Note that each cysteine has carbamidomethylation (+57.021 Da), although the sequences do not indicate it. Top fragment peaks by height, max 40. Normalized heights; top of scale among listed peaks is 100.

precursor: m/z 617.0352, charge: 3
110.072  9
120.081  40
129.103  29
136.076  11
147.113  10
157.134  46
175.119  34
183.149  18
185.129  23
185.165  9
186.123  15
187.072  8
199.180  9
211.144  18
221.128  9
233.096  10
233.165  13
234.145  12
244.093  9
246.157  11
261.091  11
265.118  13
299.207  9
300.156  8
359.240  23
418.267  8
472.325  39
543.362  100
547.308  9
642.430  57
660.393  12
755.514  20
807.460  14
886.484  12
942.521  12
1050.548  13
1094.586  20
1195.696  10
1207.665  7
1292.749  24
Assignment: GKLPIINGDGELVALIAR
Est. probability: 0.99
Modifications: none
Molecular formula: C83H145N23O24
Share of listed intensity explained: 60%
Bonds covered: 9 of 17
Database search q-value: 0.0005
Taxon: Spodoptera frugiperda
Order not shown by the fragments: G1-K2, P4-E11
Fragment ions:
110.072  9 <?>
120.081  40 <?>
129.103  29 <?>
136.076  11 <?>
147.113  10 <?>
157.134  46 <int(AL-CO)>
175.119  34 <y1>
183.149  18 <int(LP-CO)>
185.129  23 <int(AL)>
185.165  9 <?>
186.123  15 <b2>
187.072  8 <int(GE)>
199.180  9 <?>
211.144  18 <int(LP)>
221.128  9 <?>
233.096  10 <?>
233.165  13 <?>
234.145  12 <?>
244.093  9 <?>
246.157  11 <y2>
261.091  11 <?>
265.118  13 <?>
299.207  9 <b3>
300.156  8 <int(GEL)>
359.240  23 <y3>
418.267  8 <?>
472.325  39 <y4>
543.362  100 <y5>
547.308  9 <?>
642.430  57 <y6>
660.393  12 <?>
755.514  20 <y7>
807.460  14 <?>
886.484  12 <?>
942.521  12 <?>
1050.548  13 <?>
1094.586  20 <b11>
1195.696  10 <?>
1207.665  7 <b12>
1292.749  24 <?>

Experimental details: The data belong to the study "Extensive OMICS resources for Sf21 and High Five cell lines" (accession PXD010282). The study covers Spodoptera frugiperda and Trichoplusia ni. Conditions of this sample: strain: Sf21; material: cells; extract: tryptic peptides, high pH reversed-phase prefractionated; method: MaxQuant Andromeda peak list, HCD FTMS. For digestion, trypsin was used. Note that fragments of known charge are reported as if singly charged.